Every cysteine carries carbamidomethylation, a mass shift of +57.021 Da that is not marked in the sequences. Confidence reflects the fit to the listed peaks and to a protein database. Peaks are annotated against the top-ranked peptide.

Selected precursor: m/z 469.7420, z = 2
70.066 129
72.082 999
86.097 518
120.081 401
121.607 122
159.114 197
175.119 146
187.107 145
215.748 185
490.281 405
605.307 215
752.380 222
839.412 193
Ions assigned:
y1 +R 175.12
y4 +MAI 490.28
y5 +D 605.31
y6 +F 752.38
y7 +S 839.41
b2 +VS 187.11
a2 159.11
imm. V 72.08
imm. L/I 86.10
imm. F 120.08
Candidate: VSFDMAIR
Chance of being right: 0.99
Modified residues: none; Elemental formula: C41H67N11O12S; Theoretical neutral mass: 937.4691 Da; Error: +0.3 ppm; Explained intensity: 89%; Backbone bonds with an ion: 5 of 7; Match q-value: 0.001; Measured neutral mass: 937.469 Da

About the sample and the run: Sample conditions: organism: biofilm bacterial community (Sphingomonas, Caulobacter, Acidovorax); material: biofilm scraped from pool wall; setting: storage pool for radioactive materials in a nuclear facility. Digestion was done with trypsin. Note that the instrument was Q Exactive HF.